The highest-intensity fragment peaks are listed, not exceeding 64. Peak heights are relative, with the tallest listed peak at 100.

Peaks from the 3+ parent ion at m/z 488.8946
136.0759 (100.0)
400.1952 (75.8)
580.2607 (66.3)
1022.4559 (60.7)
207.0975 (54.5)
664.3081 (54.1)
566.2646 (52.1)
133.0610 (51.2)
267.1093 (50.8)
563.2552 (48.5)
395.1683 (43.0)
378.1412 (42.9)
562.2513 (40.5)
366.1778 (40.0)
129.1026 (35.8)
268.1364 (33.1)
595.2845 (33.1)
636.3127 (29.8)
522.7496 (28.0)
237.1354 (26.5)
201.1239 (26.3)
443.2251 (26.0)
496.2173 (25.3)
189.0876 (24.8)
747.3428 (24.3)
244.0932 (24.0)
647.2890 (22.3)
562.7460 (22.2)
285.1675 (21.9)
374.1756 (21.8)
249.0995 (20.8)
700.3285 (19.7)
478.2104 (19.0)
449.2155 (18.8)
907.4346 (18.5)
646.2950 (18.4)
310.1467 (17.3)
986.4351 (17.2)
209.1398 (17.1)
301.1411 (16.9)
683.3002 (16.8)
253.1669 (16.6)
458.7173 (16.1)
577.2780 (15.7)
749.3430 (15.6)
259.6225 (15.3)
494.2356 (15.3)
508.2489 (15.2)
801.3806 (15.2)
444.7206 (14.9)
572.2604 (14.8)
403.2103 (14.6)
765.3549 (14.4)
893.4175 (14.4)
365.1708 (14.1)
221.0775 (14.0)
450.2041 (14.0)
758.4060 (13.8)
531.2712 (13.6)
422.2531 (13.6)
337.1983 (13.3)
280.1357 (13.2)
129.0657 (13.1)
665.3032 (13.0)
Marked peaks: y2 +TS at 207.0975, y4 +HV at 443.2251, y6 +QE at 700.3285, y7 +T at 801.3806, b2 +DQ at 244.0932, b3 +R at 400.1952, b4 +Y at 563.2552, b5 +T at 664.3081, b6 +T at 765.3549, b7 +Q at 893.4175, b8 +E at 1022.4559, b9++ +H at 580.2607, y2-H2O at 189.0876, y6-NH3 at 683.3002, b5-H2O at 646.2950, b6-H2O at 747.3428, b6-H2O++ at 374.1756, a5 at 636.3127, VT internal at 201.1239, HV-CO internal at 209.1398, HV internal at 237.1354, EH-H2O internal at 249.0995, EH internal at 267.1093, QR internal at 285.1675, EHV internal at 366.1778, QEH internal at 395.1683, QEHV internal at 494.2356, TQEH internal at 496.2173, imm. Y at 136.0759
Peptide: DQRYTTQEHVTS
Confidence: high, 99%
Modified residues: none
Monoisotopic mass: 1463.6641 Da
Mass error: -1.4 ppm
Explained intensity: 57%
Bond coverage: 9 of 11
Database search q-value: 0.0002
Protein: Titin isoform X1 (LOC113495447, A0A7E5VNR1)
Neutral mass: 1463.662 Da
Residues whose order the peaks leave open: D1-Q2, T11-S12

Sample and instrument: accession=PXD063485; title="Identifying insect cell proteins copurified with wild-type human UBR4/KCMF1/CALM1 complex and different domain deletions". Sample: Trichoplusia ni. Conditions of this sample: strain: High Five cells; material: purified recombinant human UBR4/KCMF1/CALM1 complex with copurified insect proteins; extract: HisTrap affinity and size-exclusion purification. Digestion was done with Asp-N. Acquired on Orbitrap Exploris 480 with HCD.